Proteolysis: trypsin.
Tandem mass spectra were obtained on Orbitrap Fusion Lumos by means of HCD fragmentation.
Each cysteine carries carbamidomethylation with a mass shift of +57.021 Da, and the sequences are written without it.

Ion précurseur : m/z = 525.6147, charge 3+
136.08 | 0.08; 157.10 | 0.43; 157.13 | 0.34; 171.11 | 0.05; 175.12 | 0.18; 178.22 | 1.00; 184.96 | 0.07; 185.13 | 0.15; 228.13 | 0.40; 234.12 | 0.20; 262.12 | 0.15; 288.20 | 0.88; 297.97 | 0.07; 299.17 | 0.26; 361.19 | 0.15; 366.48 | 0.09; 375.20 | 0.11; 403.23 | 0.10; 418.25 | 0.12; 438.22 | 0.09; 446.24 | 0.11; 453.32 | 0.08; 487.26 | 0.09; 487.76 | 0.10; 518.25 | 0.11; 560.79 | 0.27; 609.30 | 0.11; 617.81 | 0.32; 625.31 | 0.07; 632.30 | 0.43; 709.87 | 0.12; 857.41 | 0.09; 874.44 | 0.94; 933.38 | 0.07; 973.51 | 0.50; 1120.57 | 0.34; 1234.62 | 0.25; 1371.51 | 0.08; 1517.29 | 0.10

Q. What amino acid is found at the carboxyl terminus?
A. Arginine (R).

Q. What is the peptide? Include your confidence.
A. {"GVAINFVK[GG]NDDIR": 0.99}

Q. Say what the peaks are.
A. 175.12: y(1) +R, 288.20: y(2) +I, 403.23: y(3) +D, 518.25: y(4) +D, 632.30: y(5) +N, 874.44: y(6) +K[GG], 973.51: y(7) +V, 487.26: y(7)^2+, 1120.57: y(8) +F, 560.79: y(8)^2+, 1234.62: y(9) +N, 617.81: y(9)^2+, 709.87: y(11)^2+ +AI, 157.10: b(2) +GV, 228.13: b(3) +A, 857.41: y(6)-17, 609.30: y(9)-17^2+, 157.13: internal-AI-28, 171.11: internal-VA, 185.13: internal-AI, 234.12: internal-NF-28, 262.12: internal-NF, 299.17: internal-AIN, 361.19: internal-NFV, 375.20: internal-INF, 446.24: internal-AINF, 487.76: y(7)^2+ M+1

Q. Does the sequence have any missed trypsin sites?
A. None.